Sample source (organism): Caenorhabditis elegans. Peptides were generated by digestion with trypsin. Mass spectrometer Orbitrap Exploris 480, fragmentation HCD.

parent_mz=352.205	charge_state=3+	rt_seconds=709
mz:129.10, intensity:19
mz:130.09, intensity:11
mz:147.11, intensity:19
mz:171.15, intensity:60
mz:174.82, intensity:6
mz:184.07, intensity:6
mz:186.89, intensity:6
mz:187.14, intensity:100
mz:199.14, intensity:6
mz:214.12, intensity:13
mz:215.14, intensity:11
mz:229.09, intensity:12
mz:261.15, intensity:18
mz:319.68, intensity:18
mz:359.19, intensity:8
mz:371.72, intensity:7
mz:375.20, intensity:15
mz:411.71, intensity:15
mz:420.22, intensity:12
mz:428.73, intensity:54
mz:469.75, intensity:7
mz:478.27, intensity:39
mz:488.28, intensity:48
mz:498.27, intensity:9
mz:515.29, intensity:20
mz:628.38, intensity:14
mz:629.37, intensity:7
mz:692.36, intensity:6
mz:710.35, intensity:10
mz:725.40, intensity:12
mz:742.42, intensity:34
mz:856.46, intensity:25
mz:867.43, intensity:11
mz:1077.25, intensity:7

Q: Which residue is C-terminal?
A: K (lysine).

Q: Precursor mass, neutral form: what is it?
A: 1053.593 Da, calculated as (m/z − 1.00728) × 3.

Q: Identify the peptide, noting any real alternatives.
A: VVNNIRPDK - secure

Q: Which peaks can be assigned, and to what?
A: y1-H2O = 129.10, y1-NH3 = 130.09, y1 = 147.11, a2 = 171.15, b2 = 199.14, int. VN = 214.12, int. NN = 229.09, y3 = 359.19, y6^2 = 371.72, y7-NH3^2 = 420.22, y7^2 = 428.73, y8-NH3^2 = 469.75, y8^2 = 478.27, y4-NH3 = 498.27, y4 = 515.29, y5 = 628.38, y6-NH3 = 725.40, y6 = 742.42, y7 = 856.46

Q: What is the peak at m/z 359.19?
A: m/z 359.19: y3, the last 3 residues (PDK), charge 1+.

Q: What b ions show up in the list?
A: b2.

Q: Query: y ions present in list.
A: y1, y3, y4, y5, y6, y7 and y8.